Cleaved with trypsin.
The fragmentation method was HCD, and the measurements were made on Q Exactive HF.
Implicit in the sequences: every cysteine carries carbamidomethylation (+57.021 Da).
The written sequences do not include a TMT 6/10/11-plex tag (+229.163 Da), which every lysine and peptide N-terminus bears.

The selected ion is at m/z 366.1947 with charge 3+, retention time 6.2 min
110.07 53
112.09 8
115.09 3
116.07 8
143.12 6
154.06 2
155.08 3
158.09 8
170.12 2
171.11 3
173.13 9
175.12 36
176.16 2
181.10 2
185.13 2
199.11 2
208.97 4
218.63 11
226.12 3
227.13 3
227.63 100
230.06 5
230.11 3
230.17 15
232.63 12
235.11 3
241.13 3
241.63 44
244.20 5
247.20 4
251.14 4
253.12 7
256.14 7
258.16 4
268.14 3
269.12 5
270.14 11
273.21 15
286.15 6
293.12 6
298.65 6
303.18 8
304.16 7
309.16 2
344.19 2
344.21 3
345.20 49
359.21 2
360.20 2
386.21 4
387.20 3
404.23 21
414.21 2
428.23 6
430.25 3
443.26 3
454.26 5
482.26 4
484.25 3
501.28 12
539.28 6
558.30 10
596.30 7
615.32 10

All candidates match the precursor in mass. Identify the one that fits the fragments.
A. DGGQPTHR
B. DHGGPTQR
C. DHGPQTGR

B, which is DHGGPTQR. Per candidate, the matched b and y ions number 2 for A, 14 for B and 8 for C.

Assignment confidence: near certain
Fragment ions:
110.07: imm(H)
112.09: imm(R-NH3)
155.08: int. GP
158.09: y1-NH3
171.11: int. PT-CO
175.12: y1
181.10: int. PT-H2O
199.11: int. PT
230.11: int. TQ
230.17: intact tag
232.63: b2-H2O(2+)
241.63: b2(2+)
251.14: y4(2+)
270.14: b3(2+)
286.15: y2-NH3
298.65: b4(2+)
303.18: y2
345.20: b1
386.21: y3-H2O
387.20: y3-NH3
404.23: y3
454.26: a2
482.26: b2
484.25: y4-NH3
501.28: y4
539.28: b3
558.30: y5
596.30: b4
615.32: y6